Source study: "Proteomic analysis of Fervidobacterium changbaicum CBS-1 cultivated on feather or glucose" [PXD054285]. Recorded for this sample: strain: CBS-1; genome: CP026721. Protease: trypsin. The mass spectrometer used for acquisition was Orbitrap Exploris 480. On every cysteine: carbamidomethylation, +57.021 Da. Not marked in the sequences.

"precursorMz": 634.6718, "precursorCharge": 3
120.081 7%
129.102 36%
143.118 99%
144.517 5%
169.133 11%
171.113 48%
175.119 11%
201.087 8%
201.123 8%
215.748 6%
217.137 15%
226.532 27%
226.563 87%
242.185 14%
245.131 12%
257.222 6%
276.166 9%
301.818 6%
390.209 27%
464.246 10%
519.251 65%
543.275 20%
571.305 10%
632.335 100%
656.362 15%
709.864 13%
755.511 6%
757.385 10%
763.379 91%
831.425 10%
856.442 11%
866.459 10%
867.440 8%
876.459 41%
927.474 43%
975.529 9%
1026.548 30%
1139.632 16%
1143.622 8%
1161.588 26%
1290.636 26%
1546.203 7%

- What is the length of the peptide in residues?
  17 residues.

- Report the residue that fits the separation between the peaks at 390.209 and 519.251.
  The gap comes to 129.042. The residue that fits is glutamate (E), residue mass 129.043.

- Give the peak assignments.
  {"143.12": "a2", "171.11": "b2", "175.12": "y1", "201.09": "AE internal", "217.14": "LM-CO internal", "242.19": "LK internal", "245.13": "LM internal", "276.17": "y2", "390.21": "y3", "464.25": "b9^2+", "519.25": "y4", "632.34": "y5", "709.86": "y12^2+", "763.38": "y6", "866.46": "y15^2+", "876.46": "y7", "927.47": "b9", "975.53": "y8", "1026.55": "b10", "1139.63": "b11", "1161.59": "y10", "1290.64": "y11"}

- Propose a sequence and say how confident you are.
  AVAELKEGEVLMLENTR, 0.99

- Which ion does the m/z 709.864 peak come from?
  The peak at m/z 709.864 is the ion y12^2+, which here means the last 12 residues (KEGEVLMLENTR), charge 2+.

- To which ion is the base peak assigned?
  That peak, m/z 632.335, is y5: the last 5 residues (LENTR), charge 1+.

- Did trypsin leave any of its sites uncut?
  1, C-terminal to K6.